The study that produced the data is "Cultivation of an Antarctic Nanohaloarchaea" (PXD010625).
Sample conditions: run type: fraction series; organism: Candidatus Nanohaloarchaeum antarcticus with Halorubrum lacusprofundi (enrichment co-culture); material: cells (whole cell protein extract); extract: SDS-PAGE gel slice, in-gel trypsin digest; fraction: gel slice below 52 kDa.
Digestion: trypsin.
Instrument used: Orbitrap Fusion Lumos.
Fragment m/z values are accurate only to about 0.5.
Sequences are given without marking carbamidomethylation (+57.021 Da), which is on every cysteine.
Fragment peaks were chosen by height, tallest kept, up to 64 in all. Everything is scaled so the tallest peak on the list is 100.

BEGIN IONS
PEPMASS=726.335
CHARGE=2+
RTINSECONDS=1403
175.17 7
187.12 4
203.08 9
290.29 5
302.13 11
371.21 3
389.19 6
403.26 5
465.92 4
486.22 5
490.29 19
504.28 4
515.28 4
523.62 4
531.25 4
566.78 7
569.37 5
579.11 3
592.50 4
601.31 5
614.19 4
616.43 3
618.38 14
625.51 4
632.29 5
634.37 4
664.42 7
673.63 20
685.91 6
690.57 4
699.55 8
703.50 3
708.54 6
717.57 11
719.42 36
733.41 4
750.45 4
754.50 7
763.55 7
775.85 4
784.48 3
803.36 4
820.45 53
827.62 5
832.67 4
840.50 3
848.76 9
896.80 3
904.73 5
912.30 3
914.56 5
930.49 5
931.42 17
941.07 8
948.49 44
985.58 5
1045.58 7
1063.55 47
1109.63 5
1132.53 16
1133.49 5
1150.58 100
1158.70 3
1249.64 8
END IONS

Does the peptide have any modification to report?
Negative.

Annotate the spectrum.
  203.08 b2
  290.29 y2
  302.13 b3
  371.21 b4-H2O
  389.19 b4
  403.26 y3
  486.22 b5-H2O
  490.29 y4
  504.28 b5
  601.31 y5-NH3
  614.19 b6-H2O
  618.38 y5
  625.51 y11²⁺
  632.29 b6
  717.57 p-H2O²⁺
  719.42 y6
  733.41 b7
  803.36 y7-NH3
  820.45 y7
  930.49 y8-H2O
  931.42 y8-NH3
  948.49 y8
  1045.58 y9-H2O
  1063.55 y9
  1132.53 y10-H2O
  1150.58 y10
  1249.64 y11

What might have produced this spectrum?
#1 SDVSDQTTQSLDR, secure, 99%

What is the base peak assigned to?
The ion observed at m/z 1150.58 is y10. It represents the last 10 residues (SDQTTQSLDR), charge 1+.

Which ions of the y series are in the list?
y2, y3, y4, y5, y6, y7, y8, y9, y10 and y11.